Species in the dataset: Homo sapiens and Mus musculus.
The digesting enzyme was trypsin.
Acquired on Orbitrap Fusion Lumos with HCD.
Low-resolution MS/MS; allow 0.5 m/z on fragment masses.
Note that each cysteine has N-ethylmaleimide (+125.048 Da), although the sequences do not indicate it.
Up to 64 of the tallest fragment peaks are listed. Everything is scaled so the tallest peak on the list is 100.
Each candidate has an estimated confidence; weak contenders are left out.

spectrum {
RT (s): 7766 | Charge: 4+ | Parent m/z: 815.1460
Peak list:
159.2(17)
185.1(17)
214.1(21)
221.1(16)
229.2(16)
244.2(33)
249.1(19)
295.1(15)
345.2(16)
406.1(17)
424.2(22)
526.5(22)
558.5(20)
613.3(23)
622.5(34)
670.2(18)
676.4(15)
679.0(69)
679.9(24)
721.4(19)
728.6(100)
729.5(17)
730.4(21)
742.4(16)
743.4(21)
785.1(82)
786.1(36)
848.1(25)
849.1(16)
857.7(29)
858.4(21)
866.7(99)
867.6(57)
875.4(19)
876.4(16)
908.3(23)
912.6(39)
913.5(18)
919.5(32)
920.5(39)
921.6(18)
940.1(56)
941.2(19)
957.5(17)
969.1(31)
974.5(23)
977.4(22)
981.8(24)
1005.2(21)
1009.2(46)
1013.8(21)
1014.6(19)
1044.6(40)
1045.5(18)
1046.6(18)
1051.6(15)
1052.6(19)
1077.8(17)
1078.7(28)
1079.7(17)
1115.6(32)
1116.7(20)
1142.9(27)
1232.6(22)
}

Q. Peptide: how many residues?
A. Peptide length = 27 residues.

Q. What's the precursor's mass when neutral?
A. 3256.555 Da, where the mass equals 4 times (m/z − 1.00728).

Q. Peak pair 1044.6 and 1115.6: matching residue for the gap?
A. A gap of 71.0 fits alanine (A), residue mass 71.0.

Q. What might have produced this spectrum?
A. FTNYSFDVEEFM(+15.99)YLVLQAADHVLQHPK 99%

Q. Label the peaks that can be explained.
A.
221.1 → a2
244.2 → y2
249.1 → b2
345.2 → b3-H2O
558.5 → y10^2
613.3 → b5
622.5 → y5 or y11^2
676.4 → y17^3
679.0 → y12^2
721.4 → y6
728.6 → y13^2
742.4 → b6-H2O
785.1 → y14^2
857.7 → y15-H2O^2
866.7 → y15^2
875.4 → b7
940.1 → y16^2
974.5 → b8
1013.8 → y17^2
1044.6 → y9
1045.5 → y9+i
1115.6 → y10
1116.7 → y10+i
1142.9 → b19^2 or y19^2
1232.6 → b10

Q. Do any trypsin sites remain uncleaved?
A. There are none.

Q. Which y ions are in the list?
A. y2, y6, y9, y10, y12, y13, y14, y15, y16 and y17.

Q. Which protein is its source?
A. EGF domain-specific O-linked N-acetylglucosamine transferase (EOGT, Q5NDL2, Homo sapiens), residues 491 to 517.

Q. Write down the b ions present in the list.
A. b2, b5, b7, b8 and b10.